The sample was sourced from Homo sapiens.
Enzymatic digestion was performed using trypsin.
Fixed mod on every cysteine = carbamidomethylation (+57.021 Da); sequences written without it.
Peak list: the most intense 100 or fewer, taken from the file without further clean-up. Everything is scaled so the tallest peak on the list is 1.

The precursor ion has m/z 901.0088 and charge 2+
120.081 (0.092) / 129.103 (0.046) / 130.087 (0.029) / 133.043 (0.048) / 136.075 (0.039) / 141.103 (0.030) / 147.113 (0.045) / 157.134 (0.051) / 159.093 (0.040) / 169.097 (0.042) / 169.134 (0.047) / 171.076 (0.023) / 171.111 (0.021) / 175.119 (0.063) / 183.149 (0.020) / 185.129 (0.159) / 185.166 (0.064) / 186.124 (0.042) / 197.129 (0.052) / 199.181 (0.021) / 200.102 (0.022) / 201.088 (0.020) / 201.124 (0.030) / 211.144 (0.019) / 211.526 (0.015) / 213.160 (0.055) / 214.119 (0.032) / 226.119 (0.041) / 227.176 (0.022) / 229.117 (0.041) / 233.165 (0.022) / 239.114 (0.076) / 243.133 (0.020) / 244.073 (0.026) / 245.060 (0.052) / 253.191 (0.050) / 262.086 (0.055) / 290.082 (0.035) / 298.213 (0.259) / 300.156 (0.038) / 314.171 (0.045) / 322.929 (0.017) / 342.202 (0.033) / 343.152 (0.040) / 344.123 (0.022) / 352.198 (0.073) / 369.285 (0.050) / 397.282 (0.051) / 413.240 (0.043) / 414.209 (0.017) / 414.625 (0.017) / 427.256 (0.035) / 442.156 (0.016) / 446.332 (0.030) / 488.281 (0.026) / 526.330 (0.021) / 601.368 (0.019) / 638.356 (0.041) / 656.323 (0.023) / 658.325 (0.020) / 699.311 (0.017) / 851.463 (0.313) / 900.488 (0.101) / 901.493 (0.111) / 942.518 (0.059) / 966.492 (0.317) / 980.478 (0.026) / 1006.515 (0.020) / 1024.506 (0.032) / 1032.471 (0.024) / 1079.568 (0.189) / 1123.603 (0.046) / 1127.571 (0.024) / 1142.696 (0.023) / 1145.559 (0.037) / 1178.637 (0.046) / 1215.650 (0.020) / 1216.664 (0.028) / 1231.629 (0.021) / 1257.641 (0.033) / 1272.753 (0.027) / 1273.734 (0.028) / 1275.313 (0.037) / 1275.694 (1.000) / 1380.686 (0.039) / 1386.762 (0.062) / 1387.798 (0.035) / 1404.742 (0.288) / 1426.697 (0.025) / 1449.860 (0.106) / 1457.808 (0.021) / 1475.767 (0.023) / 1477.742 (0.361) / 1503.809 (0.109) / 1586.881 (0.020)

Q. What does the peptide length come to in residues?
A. 16 residues long.

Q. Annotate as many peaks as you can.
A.
y1 +R	175.119
y4 +LAE	488.281
y5 +L	601.368
y7 +SY	851.463
y8 +N(+0.98)	966.492
y9 +I	1079.568
y10 +V	1178.637
y11 +P	1275.694
y11 2+	638.356
y12 +E	1404.742
y13 +V	1503.809
b2 +AL	185.129
b3 +L	298.213
b4 +V	397.282
b5 +E	526.330
a2	157.134
a4	369.285
PV-CO internal	169.134
LV-CO internal	185.166
PV internal	197.129
LL-CO internal	199.181
AE internal	201.088
VE-CO internal	201.124
LV internal	213.160
LL internal	227.176
VE internal	229.117
LAE internal	314.171
LVE internal	342.202
LLAE internal	427.256
imm. Y	136.075

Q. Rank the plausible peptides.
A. ALLVEPVIN(+0.98)SYLLAER
Est. probability: 99%
Alternatives: -

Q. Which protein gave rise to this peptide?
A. Protein-glutamine gamma-glutamyltransferase 2 (TGM2, P21980), residues 565 to 580.

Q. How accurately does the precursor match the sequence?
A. Referenced to the computed m/z of 901.0089, the error is -0.1 ppm.

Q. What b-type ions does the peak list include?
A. b2, b3, b4 and b5.

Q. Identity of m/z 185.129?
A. It is b2 at m/z 185.129: the first 2 residues (AL), charge 1+.